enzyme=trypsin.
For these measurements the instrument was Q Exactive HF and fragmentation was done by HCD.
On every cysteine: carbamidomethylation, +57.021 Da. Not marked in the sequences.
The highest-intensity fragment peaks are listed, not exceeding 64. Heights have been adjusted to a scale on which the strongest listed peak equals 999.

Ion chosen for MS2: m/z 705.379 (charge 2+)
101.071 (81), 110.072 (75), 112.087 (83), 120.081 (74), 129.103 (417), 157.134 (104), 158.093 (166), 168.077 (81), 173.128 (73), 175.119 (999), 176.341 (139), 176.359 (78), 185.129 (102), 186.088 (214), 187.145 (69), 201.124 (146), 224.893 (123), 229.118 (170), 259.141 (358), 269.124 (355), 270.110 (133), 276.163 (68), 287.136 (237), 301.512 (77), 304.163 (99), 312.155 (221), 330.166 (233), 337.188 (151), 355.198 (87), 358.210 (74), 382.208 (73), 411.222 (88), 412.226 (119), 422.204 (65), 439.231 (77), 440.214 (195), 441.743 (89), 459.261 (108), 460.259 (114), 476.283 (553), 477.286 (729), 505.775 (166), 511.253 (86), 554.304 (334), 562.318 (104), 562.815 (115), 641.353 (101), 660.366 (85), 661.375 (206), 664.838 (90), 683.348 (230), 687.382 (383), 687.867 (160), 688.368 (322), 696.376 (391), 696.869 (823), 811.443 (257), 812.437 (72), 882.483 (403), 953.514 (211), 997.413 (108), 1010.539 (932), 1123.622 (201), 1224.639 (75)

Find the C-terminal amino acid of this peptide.
The residue is arginine (R).

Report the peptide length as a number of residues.
It contains 13 residues.

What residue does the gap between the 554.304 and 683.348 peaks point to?
For a gap of 129.044, the match is glutamate (E), with residue mass 129.043.

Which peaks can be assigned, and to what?
101.07 a1; 110.07 immonium H; 112.09 immonium R-17; 158.09 a2; 168.08 b2-18; 175.12 y1; 186.09 b2; 259.14 a3; 269.12 b3-18; 270.11 b3-17; 287.14 b3; 304.16 y2; 382.21 b4-18; 439.23 b5-18; 440.21 b5-17; 441.74 y7^2+; 505.78 y9^2+; 511.25 b6-17; 554.30 y4; 562.32 y10^2+; 562.82 y10^2+ isotope; 641.35 y12^2+; 683.35 y5; 696.38 parent-18^2+; 696.87 parent-17^2+; 811.44 y6; 882.48 y7; 953.51 y8; 1010.54 y9; 1123.62 y10

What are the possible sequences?
QGTIGAAKEHLER
Match confidence: 99%

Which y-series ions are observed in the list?
y1, y2, y4, y5, y6, y7, y8, y9, y10 and y12.